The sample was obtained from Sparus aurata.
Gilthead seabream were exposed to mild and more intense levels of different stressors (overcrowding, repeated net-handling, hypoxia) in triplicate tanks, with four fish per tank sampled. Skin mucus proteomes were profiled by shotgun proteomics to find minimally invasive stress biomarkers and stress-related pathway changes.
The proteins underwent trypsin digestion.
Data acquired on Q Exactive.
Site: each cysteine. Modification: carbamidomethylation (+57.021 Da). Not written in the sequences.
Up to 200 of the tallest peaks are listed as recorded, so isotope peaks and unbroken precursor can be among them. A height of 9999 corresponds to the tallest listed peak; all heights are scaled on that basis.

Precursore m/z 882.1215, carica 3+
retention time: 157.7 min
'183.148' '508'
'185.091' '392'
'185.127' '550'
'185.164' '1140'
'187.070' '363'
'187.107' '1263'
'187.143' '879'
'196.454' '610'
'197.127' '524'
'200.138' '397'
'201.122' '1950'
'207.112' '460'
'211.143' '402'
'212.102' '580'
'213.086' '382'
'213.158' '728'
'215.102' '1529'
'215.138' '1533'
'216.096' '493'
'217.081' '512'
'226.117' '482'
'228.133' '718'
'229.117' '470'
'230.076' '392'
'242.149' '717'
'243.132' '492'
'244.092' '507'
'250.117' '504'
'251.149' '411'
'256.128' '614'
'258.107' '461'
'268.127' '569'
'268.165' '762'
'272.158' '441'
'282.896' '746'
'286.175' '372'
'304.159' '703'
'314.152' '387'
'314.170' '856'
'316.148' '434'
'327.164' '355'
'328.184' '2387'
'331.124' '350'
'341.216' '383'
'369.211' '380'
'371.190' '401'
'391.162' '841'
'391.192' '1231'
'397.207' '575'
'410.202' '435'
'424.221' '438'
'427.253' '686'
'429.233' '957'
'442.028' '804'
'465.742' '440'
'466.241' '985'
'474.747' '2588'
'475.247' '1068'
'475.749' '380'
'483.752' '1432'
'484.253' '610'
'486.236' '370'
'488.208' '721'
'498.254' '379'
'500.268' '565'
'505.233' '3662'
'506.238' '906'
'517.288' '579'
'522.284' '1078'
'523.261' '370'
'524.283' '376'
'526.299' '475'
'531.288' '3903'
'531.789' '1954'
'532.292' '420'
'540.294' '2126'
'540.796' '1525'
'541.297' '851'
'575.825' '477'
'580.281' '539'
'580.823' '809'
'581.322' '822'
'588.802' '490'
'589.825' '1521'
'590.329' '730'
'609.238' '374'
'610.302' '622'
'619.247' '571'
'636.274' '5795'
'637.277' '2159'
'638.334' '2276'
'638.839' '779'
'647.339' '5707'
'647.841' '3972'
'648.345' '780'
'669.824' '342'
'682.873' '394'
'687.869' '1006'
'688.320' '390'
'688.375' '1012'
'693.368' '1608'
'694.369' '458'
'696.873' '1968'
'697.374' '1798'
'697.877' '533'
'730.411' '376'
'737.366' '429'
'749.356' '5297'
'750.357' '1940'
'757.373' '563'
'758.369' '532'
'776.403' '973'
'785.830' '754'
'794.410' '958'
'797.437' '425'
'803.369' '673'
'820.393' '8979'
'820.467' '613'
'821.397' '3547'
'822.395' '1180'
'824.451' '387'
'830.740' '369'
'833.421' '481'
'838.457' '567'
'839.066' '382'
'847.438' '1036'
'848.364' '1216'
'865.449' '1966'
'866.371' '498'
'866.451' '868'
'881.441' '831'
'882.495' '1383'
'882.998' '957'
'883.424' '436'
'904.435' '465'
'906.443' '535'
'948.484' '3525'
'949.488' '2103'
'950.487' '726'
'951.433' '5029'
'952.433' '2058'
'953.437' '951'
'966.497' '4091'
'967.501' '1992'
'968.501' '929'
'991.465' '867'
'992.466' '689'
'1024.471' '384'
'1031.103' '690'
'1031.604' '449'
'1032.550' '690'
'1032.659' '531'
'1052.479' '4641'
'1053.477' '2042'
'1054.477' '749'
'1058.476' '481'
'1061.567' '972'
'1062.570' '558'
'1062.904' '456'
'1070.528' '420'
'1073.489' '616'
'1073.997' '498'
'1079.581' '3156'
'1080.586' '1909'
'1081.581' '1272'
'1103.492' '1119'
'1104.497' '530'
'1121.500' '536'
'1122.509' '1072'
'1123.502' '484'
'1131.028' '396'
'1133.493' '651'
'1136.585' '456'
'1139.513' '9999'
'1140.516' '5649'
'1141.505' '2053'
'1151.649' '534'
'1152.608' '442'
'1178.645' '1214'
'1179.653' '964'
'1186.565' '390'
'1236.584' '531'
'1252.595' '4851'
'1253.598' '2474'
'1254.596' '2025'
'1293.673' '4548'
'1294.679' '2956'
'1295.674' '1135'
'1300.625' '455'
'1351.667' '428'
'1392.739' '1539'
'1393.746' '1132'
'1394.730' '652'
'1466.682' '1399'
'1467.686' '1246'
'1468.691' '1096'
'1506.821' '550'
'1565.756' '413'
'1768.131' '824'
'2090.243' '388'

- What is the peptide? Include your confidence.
  GGTLHGGLTATLVDVISTMAIMNSER
Conf.: secure, 99%

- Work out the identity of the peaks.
  185.127: internal AI, 185.164: internal LV-CO, 187.107: internal VD-CO, 187.143: internal TL-CO, 197.127: internal TL-H2O, 201.122: internal IS, 213.158: internal LV, 215.102: internal VD, 215.138: internal TL, 216.096: b3, 217.081: internal SE, 228.133: internal GGL, 251.149: internal LH, 268.165: internal LTA-H2O, 272.158: internal GTL, 286.175: internal LTA, 304.159: y2, 314.170: internal VDV, 328.184: internal LVD, 331.124: internal NSE, 391.162: internal STMA, 391.192: y3, 424.221: b10-H2O 2+, 427.253: internal LVDV, 429.233: internal TLVD, 466.241: b5, 474.747: b11-H2O 2+, 475.247: b11-H2O 2+ 13C, 475.749: b11-H2O 2+ 13C2, 483.752: b11 2+, 484.253: b11 2+ 13C, 488.208: y4-NH3, 505.233: y4, 506.238: y4 13C, 523.261: b6, 531.288: b12-H2O 2+, 531.789: b12-H2O 2+ 13C, 532.292: b12-H2O 2+ 13C2, 540.294: b12 2+, 540.796: b12 2+ 13C, 541.297: b12 2+ 13C2, 580.281: b7, 580.823: b13-H2O 2+, 581.322: b13-H2O 2+ 13C, 589.825: b13 2+, 590.329: b13 2+ 13C, 619.247: y5-NH3, 636.274: y5, 637.277: y5 13C, 638.334: b14-H2O 2+, 638.839: b14-H2O 2+ 13C, 647.339: b14 2+, 647.841: b14 2+ 13C, 648.345: b14 2+ 13C2, 687.869: b15-H2O 2+, 688.375: b15-H2O 2+ 13C, 693.368: b8, 694.369: b8 13C, 696.873: b15 2+, 697.374: b15 2+ 13C, 697.877: b15 2+ 13C2, 749.356: y6, 750.357: y6 13C, 776.403: b9-H2O, 794.410: b9, 803.369: y7-NH3, 820.393: y7, 821.397: y7 13C, 822.395: y7 13C2, 838.457: b18-H2O 2+, 847.438: b10-H2O, 865.449: b10, 866.451: b10 13C, 951.433: y8, 952.433: y8 13C, 953.437: y8 13C2, 966.497: b11, 967.501: b11 13C, 968.501: b11 13C2, 1052.479: y9, 1053.477: y9 13C, 1054.477: y9 13C2, 1061.567: b12-H2O, 1062.570: b12-H2O 13C, 1079.581: b12, 1080.586: b12 13C, 1081.581: b12 13C2, 1121.500: y10-H2O, 1139.513: y10, 1140.516: y10 13C, 1178.645: b13, 1179.653: b13 13C, 1252.595: y11, 1253.598: y11 13C, 1254.596: y11 13C2, 1293.673: b14, 1294.679: b14 13C, 1295.674: b14 13C2, 1351.667: y12, 1392.739: b15, 1393.746: b15 13C, 1466.682: y13, 1467.686: y13 13C, 1468.691: y13 13C2, 1565.756: y14